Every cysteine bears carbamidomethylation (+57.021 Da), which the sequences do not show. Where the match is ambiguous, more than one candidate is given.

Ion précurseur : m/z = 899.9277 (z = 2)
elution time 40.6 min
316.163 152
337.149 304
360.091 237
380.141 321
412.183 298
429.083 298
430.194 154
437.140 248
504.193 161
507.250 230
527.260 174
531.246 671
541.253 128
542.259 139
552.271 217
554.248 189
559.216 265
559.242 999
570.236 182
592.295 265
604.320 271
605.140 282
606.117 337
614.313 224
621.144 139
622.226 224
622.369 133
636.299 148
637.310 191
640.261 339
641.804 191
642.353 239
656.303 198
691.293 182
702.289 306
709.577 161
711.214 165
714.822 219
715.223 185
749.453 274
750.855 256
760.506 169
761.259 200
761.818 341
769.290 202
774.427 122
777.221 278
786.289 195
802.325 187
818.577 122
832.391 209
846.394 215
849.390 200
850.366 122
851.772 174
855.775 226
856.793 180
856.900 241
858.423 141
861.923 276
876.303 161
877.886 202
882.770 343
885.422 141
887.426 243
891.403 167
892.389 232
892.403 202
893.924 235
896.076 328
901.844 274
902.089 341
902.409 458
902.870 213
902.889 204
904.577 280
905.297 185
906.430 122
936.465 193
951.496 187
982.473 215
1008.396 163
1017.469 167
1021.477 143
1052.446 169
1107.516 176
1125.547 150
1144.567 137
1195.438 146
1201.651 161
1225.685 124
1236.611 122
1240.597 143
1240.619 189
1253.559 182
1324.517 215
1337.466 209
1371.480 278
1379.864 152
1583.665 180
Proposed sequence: FPANEPPVVPDESCLK - low, 55%
Marked peaks: 559.242: b5 | 507.250: y4 | 656.303: b6 | 1240.619: y11 | 951.496: b9 | 316.163: b3 | 1125.547: y10-H2O | 636.299: y5

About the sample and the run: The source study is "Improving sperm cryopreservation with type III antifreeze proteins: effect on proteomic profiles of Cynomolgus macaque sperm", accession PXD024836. Experimental condition: organism: Macaca fascicularis; material: sperm. Proteins were subjected to digestion with trypsin. The experiment used timsTOF Pro as its mass spectrometer.